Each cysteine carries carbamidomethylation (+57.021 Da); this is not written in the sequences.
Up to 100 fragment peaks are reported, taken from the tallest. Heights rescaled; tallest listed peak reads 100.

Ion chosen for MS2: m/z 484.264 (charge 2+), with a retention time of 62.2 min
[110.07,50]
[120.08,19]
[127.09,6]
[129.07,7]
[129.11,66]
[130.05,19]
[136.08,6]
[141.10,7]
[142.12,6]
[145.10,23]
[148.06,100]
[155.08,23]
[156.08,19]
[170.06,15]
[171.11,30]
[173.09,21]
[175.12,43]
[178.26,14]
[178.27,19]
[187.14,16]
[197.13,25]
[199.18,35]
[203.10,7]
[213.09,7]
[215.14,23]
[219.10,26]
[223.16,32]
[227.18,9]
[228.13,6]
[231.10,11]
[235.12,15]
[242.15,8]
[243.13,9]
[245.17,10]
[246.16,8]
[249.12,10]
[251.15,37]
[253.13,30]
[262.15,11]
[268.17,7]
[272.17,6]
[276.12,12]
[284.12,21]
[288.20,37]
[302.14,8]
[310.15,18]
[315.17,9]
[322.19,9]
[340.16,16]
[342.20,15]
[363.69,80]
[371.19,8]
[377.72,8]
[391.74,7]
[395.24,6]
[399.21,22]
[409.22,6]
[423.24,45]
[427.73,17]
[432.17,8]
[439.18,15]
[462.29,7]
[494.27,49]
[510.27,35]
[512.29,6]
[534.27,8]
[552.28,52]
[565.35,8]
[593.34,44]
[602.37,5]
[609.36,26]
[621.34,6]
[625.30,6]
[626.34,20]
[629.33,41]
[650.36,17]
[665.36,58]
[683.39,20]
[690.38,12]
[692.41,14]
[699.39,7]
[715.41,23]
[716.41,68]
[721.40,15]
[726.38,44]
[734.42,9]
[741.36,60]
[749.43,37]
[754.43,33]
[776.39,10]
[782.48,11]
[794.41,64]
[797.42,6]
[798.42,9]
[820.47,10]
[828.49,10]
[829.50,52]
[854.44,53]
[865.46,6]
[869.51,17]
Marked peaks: 110.07 (imm. H) | 130.05 (y1-18) | 145.10 (a2) | 148.06 (y1) | 155.08 (b2-18) | 173.09 (b2) | 219.10 (y2) | 228.13 (internal VGA) | 276.12 (y3) | 310.15 (b3) | 322.19 (internal HLA) | 395.24 (a4) | 423.24 (b4) | 494.27 (b5) | 565.35 (a6) | 593.34 (b6) | 692.41 (b7) | 749.43 (b8) | 820.47 (b9)
First choice: ATHLAVVGAE (almost certain)
Mods: none | Monoisotopic mass: 966.5134 Da | Cleavages seen: 8 of 9 | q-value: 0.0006 | Source protein: Membrane-anchored protein (redA, Q2K031) | Position in protein: 402-411 | Neutral mass: 966.513 Da

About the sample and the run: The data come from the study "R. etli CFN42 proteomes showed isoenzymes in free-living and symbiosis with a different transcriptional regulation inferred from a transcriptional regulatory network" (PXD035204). Species of origin: Rhizobium etli CFN 42. Sample conditions: strain: CFN42; material: free-living cells; setting: free-living culture; time: 6 h growth; medium: minimal medium with ammonium chloride and succinate. The protease used was trypsin. The instrument was LTQ, and the fragmentation method was HCD.